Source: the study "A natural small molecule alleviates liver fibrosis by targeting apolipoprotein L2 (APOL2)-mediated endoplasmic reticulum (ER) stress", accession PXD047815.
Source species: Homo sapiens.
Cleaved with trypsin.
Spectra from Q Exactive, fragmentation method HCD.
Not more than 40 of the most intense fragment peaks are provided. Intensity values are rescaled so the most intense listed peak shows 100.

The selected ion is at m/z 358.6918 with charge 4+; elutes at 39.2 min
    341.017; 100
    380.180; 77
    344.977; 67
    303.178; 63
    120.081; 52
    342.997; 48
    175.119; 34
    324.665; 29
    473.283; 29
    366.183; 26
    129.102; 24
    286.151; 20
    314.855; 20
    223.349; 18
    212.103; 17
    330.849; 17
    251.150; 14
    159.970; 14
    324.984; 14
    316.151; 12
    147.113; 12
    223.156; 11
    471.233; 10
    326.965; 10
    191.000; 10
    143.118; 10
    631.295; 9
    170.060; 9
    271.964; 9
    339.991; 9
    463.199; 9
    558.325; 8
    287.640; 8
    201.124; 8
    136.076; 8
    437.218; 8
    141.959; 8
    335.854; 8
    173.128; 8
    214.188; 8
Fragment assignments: 175.12 y1 | 303.18 y2 | 473.28 y4 | 251.15 b2 | 437.22 b4 | 287.64 b5(2+) | 631.30 b6 | 316.15 b6(2+) | 380.18 b7(2+) | 286.15 y2-NH3 | 471.23 b9-H2O(2+) | 223.16 a2
Sequences that fit:
#1 HLADHGQLSGIQR 99%
PTMs: none | Mass error: +0.2 ppm | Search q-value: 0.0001 | From protein: Small ribosomal subunit protein uS14m (MRPS14, O60783) | Position in protein: 113-125 | Taxon: Homo sapiens | Order not fixed by the main ion series: H1-L2, A3-D4, L8-S9, G10-I11